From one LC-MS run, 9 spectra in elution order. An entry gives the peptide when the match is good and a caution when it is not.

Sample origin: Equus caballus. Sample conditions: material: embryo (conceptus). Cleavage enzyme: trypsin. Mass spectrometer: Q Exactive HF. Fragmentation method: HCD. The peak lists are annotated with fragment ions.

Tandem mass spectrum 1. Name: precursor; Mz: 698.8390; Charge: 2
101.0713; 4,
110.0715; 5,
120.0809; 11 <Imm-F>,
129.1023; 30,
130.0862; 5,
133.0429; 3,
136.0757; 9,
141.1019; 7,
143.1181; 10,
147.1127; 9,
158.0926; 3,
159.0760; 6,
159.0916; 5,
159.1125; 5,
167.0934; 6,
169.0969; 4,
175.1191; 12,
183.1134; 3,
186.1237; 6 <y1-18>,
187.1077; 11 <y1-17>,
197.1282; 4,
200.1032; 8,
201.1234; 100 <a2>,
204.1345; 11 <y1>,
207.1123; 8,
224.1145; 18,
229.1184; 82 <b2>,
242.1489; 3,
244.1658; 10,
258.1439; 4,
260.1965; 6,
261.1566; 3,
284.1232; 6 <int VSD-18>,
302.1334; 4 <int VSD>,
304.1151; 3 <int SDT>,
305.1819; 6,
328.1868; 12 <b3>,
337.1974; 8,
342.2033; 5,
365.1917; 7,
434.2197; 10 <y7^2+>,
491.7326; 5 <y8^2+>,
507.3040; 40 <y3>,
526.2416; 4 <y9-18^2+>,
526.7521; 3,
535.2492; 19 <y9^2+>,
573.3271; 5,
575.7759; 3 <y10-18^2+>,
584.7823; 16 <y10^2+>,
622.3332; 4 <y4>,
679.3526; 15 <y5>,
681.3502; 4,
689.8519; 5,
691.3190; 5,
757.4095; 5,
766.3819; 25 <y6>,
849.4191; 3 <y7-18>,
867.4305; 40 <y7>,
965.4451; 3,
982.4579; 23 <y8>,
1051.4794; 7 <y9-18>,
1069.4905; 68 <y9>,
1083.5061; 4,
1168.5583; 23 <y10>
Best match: DIVSDTSGDFRK(cam)
Estimated probability: 0.40

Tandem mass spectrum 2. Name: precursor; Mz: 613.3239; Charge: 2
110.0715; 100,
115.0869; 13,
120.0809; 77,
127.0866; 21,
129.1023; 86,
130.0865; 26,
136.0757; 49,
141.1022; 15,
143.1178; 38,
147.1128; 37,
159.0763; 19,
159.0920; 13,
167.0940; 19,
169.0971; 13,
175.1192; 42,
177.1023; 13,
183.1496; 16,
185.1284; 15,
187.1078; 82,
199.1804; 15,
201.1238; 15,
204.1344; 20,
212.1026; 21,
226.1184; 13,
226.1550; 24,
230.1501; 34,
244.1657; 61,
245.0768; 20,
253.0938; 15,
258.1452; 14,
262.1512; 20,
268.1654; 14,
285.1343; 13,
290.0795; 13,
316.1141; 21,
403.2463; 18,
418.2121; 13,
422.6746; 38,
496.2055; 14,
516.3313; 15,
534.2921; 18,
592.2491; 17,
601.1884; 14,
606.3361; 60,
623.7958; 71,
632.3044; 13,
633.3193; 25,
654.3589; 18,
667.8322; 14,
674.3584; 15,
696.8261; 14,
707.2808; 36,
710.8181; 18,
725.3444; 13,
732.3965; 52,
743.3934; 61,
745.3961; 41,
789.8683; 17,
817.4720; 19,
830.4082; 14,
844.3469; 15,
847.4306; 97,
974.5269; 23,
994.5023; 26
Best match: unidentified

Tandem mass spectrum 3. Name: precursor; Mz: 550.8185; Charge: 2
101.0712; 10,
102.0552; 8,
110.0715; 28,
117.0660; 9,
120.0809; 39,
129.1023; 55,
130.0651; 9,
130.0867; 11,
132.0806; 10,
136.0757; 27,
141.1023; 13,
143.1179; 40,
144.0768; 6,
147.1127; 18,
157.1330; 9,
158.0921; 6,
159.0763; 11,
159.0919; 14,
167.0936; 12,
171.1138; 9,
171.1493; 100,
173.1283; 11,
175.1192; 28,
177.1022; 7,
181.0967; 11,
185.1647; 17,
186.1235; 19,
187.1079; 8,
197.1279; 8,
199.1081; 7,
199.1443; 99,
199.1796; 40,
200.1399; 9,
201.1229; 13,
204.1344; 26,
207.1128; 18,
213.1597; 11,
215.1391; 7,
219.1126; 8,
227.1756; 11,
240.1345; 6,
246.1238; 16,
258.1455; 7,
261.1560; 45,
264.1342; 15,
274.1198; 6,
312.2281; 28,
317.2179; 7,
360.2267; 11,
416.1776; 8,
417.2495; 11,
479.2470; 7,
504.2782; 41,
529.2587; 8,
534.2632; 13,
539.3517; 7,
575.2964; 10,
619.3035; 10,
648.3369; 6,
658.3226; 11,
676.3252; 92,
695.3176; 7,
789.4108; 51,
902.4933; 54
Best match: unknown

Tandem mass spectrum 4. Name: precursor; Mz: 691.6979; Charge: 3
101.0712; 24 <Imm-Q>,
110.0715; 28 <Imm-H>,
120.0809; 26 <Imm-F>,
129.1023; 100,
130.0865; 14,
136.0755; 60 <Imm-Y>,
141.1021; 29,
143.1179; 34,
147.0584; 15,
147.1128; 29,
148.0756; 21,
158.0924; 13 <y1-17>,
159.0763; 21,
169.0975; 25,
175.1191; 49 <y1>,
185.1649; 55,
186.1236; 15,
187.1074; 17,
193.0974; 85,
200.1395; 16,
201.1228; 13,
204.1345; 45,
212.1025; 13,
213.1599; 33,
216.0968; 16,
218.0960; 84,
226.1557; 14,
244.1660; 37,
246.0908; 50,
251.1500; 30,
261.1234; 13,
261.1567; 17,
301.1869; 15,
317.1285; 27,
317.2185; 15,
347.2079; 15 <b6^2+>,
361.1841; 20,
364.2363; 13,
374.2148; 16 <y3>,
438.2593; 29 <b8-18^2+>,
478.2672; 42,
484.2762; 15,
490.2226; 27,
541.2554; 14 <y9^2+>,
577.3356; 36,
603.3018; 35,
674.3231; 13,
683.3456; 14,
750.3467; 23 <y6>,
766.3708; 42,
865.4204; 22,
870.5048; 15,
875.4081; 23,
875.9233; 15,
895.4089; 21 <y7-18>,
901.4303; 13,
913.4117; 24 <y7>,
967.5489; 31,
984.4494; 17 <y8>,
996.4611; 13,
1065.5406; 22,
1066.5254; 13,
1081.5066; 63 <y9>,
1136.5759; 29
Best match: KVTH(cam)AVVTVPAYFNDAQR
Estimated probability: 0.30
Close rivals: K(cam)VTHAVVTVPAYFNDAQR, 0.05

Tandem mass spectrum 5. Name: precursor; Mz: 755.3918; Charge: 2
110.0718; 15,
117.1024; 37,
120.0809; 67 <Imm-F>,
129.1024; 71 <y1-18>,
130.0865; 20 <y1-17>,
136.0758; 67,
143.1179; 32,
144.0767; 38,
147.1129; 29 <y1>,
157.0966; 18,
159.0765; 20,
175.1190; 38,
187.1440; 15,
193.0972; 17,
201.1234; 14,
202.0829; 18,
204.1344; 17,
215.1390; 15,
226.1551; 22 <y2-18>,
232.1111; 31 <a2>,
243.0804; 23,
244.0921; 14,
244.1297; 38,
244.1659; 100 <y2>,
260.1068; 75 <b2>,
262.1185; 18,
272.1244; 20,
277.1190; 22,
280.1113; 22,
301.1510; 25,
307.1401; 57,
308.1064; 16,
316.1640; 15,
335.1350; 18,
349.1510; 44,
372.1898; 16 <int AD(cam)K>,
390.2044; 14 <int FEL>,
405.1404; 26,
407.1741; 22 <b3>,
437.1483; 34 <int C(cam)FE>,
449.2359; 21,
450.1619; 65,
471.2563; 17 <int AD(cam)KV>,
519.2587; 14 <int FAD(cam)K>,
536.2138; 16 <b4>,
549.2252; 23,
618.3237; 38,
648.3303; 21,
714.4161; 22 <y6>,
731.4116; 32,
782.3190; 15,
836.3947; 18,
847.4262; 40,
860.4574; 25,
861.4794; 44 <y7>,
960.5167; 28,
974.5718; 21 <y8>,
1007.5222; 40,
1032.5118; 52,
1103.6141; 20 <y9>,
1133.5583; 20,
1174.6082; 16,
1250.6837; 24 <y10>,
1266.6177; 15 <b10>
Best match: VC(cam)FELFAD(cam)KVPK
Estimated probability: 0.55
Close rivals: VC(cam)FELFADK(cam)VPK, 0.20

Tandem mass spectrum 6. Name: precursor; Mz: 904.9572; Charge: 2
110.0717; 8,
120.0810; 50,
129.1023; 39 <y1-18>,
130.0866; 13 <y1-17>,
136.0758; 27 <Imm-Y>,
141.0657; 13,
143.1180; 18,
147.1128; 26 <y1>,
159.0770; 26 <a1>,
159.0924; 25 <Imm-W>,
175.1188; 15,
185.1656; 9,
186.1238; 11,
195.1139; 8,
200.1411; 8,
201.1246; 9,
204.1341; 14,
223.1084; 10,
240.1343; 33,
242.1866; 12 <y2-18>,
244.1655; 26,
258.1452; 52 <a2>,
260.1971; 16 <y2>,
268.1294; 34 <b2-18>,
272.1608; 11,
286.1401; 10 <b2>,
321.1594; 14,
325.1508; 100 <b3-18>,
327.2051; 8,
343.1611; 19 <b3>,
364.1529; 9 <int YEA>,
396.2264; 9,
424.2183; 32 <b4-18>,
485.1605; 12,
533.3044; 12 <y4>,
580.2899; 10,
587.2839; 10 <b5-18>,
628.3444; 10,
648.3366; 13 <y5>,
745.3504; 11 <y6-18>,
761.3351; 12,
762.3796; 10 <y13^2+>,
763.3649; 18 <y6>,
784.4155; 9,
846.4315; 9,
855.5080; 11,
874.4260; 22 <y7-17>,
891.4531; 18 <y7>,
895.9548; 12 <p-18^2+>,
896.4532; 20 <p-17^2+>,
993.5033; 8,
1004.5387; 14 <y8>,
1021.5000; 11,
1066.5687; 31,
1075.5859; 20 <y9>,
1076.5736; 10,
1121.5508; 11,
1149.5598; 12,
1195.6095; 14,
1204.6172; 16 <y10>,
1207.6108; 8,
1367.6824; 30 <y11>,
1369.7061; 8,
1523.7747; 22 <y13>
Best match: E(cam)VGVYEALKDDSWLK
Estimated probability: 0.60
Close rivals: (cam)-EVGVYEALKDDSWLK, 0.05

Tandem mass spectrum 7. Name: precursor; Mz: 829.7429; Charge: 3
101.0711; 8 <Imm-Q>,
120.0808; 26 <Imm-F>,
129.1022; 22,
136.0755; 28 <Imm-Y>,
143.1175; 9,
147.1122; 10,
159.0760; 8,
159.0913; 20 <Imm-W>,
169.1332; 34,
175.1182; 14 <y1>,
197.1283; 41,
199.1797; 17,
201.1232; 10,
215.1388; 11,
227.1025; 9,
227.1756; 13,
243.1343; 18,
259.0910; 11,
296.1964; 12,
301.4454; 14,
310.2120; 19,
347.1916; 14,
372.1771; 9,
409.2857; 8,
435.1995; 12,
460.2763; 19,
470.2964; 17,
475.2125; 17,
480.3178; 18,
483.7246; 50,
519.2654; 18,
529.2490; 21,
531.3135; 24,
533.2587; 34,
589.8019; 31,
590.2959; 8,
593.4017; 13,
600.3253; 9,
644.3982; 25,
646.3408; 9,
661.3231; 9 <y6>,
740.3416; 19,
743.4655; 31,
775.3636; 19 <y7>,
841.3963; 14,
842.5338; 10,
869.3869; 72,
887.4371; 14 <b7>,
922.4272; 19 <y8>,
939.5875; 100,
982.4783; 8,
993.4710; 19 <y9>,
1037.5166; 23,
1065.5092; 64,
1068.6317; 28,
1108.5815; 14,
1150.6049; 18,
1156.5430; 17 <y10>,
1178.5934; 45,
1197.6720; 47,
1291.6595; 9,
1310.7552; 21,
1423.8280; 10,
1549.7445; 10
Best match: STDRQWLIDTLYAFNSGNVER via the M+2 peak
Estimated probability: 0.90

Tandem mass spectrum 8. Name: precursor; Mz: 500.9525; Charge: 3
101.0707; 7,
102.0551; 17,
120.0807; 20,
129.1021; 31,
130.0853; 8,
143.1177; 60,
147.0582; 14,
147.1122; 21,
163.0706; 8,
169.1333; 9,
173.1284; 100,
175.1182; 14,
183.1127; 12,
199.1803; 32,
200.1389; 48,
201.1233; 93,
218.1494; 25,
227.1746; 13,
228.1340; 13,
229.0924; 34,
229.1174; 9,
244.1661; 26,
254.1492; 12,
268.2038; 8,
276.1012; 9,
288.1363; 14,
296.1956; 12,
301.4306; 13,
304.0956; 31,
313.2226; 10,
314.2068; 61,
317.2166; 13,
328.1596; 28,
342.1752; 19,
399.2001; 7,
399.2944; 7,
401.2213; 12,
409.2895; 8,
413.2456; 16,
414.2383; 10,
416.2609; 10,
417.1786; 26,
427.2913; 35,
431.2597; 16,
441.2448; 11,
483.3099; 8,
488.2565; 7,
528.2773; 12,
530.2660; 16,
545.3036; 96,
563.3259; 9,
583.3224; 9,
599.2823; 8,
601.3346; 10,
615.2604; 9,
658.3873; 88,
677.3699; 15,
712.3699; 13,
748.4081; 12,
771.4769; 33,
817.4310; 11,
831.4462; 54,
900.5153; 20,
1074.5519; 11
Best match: no reliable match

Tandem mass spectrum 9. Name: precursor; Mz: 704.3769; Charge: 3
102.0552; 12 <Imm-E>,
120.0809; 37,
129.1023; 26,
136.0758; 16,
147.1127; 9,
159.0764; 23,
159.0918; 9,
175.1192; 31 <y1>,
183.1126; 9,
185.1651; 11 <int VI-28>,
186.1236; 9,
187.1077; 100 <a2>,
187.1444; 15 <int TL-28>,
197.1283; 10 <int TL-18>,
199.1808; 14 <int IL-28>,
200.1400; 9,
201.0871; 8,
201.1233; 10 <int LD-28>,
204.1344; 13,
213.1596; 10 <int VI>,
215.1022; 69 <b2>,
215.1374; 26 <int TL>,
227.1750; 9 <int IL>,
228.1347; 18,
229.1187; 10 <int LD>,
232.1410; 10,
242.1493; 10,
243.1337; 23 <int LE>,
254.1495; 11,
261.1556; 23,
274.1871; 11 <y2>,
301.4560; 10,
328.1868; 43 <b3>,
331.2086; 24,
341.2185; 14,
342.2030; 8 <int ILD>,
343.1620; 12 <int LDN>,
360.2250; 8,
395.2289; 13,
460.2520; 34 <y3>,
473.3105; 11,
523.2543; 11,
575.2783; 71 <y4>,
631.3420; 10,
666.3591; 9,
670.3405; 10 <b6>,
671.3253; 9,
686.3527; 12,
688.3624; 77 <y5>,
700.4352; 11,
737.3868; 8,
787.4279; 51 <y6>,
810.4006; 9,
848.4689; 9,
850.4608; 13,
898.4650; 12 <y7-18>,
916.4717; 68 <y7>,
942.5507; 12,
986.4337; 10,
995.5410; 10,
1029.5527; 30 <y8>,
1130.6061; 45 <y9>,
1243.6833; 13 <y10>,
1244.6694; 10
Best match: DVILDNPTLTLEVLDE(cam)VR
Estimated probability: 0.70